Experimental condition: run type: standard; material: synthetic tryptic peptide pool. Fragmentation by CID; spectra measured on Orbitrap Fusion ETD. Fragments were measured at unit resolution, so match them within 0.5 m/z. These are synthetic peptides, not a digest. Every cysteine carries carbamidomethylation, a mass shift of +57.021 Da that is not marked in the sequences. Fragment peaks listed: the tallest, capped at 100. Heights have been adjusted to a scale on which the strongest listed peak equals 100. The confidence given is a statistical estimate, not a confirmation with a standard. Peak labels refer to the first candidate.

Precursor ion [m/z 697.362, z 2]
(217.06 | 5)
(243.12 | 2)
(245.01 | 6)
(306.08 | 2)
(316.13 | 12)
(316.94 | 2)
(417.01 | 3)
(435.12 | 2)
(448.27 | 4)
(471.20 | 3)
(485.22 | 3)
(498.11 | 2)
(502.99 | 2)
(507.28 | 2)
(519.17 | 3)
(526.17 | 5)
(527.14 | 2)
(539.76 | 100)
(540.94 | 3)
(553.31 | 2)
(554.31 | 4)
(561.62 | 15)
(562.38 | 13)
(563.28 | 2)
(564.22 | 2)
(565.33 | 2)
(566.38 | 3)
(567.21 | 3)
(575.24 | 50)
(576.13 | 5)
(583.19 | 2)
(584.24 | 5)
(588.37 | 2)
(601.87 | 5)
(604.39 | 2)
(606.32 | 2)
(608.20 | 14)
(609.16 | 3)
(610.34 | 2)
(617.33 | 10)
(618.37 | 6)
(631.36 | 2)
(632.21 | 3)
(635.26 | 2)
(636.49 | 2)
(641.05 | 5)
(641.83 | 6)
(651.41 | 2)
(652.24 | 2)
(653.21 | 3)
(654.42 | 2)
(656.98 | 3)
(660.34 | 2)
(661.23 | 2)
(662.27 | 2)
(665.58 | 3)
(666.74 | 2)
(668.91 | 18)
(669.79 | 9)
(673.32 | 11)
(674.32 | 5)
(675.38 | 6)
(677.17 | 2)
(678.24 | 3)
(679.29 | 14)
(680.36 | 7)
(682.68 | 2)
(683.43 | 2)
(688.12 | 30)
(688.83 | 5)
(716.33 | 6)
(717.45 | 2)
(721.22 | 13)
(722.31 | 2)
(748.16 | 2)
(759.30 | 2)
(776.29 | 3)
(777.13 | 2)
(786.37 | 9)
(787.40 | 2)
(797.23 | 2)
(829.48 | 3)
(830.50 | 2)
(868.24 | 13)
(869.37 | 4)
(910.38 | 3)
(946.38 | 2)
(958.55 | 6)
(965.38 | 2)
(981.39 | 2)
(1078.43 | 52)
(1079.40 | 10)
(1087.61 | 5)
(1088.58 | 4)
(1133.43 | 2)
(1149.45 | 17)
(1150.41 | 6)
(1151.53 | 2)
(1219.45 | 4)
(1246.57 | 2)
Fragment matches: 448.27 y3 +CLR | 608.20 y4 +C | 721.22 y5 +L | 868.24 y6 +F | 981.39 y7 +L | 1078.43 y8 +P | 539.76 y8 2+ | 1149.45 y9 +A | 575.24 y9 2+ | 245.01 b2 +ML | 316.13 b3 +A | 526.17 b5 +PL | 673.32 b6 +F | 786.37 b7 +L | 946.38 b8 +C | 1219.45 b10 +CL | 217.06 a2 | 688.12 p-H2O 2+ | 527.14 b5 isotope | 609.16 y4 isotope | 674.32 b6 isotope | 722.31 y5 isotope | 787.40 b7 isotope | 869.37 y6 isotope | 1079.40 y8 isotope | 1150.41 y9 isotope
Call: MLAPLFLCCLR (prob. 0.99)
Modifications: only the fixed ones
Theoretical neutral mass: 1392.7080 Da
Share of listed intensity explained: 59%
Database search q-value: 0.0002
Measured neutral mass: 1392.709 Da